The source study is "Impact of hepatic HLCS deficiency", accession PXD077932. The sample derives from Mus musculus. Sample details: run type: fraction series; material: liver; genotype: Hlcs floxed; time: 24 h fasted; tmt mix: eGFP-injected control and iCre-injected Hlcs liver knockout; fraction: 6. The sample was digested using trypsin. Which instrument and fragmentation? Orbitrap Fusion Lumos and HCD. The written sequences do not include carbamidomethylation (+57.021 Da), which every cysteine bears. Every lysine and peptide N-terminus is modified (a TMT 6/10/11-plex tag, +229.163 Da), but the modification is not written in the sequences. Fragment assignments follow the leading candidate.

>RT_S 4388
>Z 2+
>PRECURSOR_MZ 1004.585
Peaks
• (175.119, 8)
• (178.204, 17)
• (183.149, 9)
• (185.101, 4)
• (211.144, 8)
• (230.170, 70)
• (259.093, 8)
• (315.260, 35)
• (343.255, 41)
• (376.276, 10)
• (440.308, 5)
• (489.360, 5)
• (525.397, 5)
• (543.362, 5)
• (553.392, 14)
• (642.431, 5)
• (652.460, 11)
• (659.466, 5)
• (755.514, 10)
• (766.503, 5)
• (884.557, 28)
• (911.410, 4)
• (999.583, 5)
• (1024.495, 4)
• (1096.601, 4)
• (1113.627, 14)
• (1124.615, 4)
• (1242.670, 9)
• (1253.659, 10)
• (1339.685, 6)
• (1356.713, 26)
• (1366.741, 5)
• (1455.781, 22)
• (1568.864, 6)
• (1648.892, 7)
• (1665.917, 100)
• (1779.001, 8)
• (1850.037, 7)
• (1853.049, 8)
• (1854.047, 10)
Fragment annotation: 175.119 (y1), 543.362 (y5), 642.431 (y6), 755.514 (y7), 884.557 (y8), 999.583 (y9), 1113.627 (y10), 1242.670 (y11), 1356.713 (y12), 1455.781 (y13), 1568.864 (y14), 1665.917 (y15), 343.255 (b1), 440.308 (b2), 553.392 (b3), 652.460 (b4), 766.503 (b5), 1124.615 (b8), 1253.659 (b9), 1366.741 (b10), 1096.601 (y10-NH3), 1339.685 (y12-NH3), 1648.892 (y15-NH3), 315.260 (a1), 525.397 (a3), 183.149 (PI-CO internal), 211.144 (PI internal), 230.170 (whole tag)
Candidate peptides:
1) LPIVNENDELVAIIAR [99%]
Modifications: only the fixed ones
Chemical formula: C87[13C]4H155N22[15N]O27
Calculated monoisotopic mass: 2007.1567 Da
Share of listed intensity explained: 84%
Bonds covered: 12 of 15
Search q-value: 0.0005
Source protein: Inosine-5'-monophosphate dehydrogenase 2 (Impdh2, P24547)
Precursor neutral mass: 2007.155 Da
Order not shown by the fragments: A12-A15